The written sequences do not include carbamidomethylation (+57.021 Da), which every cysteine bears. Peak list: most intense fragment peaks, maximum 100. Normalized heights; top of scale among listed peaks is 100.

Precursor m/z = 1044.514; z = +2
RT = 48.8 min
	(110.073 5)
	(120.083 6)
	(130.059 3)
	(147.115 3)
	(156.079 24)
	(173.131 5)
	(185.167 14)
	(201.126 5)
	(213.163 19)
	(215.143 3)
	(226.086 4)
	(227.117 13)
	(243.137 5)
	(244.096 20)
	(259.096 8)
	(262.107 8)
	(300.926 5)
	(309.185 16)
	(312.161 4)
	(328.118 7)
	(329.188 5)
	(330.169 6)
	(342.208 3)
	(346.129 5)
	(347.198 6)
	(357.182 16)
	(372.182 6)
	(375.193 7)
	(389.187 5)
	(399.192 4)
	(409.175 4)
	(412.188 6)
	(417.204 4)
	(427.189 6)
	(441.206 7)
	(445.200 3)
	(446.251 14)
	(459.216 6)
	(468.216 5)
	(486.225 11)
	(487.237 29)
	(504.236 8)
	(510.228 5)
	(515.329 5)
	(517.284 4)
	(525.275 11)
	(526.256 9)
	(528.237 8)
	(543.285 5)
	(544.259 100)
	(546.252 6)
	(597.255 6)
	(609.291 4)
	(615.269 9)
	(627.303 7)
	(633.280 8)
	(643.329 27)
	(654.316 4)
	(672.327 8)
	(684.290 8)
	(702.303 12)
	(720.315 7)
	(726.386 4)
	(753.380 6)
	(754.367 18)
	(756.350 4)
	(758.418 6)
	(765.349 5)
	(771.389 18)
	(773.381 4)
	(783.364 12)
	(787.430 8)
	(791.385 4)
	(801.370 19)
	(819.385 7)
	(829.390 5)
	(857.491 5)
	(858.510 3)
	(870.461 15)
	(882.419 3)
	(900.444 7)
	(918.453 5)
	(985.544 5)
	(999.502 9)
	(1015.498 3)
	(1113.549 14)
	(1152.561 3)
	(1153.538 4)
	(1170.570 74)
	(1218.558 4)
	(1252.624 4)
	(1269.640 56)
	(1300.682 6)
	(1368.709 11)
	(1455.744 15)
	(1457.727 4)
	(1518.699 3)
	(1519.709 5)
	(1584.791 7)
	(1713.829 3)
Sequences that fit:
  SSSIEESVVGNEVQVGPYAH (99%)
PTMs: none | Chemical formula: C89H138N24O34 | Matched intensity: 69% | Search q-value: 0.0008 | Protein match: Bifunctional protein GlmU (glmU, A0A1D2LGS4) | Location: 312-331 | Peptide ends: one end was not made by the enzyme | Stretches of unproven order: P17-Y18
Peak assignments:
y1+ 156.079
y2+ 227.117
y4+ 487.237
y5+ 544.259
y6+ 643.329
y7+ 771.389
y8+ 870.461
y9+ 999.502
y10+ 1113.549
y11+ 1170.570
y12+ 1269.640
y13+ 1368.709
y14+ 1455.744
y15+ 1584.791
y16+ 1713.829
b3+ 262.107
b4+ 375.193
b5+ 504.236
b6+ 633.280
b7+ 720.315
b8+ 819.385
b9+ 918.453
b12+ 1218.558
y7-NH3+ 754.367
y11-H2O+ 1152.561
y11-NH3+ 1153.538
y12-NH3+ 1252.624
b3-H2O+ 244.096
b4-H2O+ 357.182
b5-H2O+ 486.225
b6-H2O+ 615.269
b7-H2O+ 702.303
b8-H2O+ 801.370
b9-H2O+ 900.444
a4+ 347.198
a8+ 791.385
int(SI-CO) 173.131
int(SI) 201.126
int(IE-CO) 215.143
int(IE) 243.137
int(EE) 259.096
int(SIE-H2O) 312.161
int(EES-H2O) 328.118
int(SIE) 330.169
int(EES) 346.129
int(IEE) 372.182
int(GPYA) 389.187
int(SSIE) 417.204
int(EESV) 445.200
int(SIEE) 459.216
Imm-H 110.073

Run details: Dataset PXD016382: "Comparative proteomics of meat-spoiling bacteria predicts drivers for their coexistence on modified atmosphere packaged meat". Conditions of this sample: material: bacterial cells; medium: meat simulation medium; time: exponential growth phase. The peptides come from proteins digested with trypsin. MS2 spectra: HCD, acquired on Q Exactive HF-X.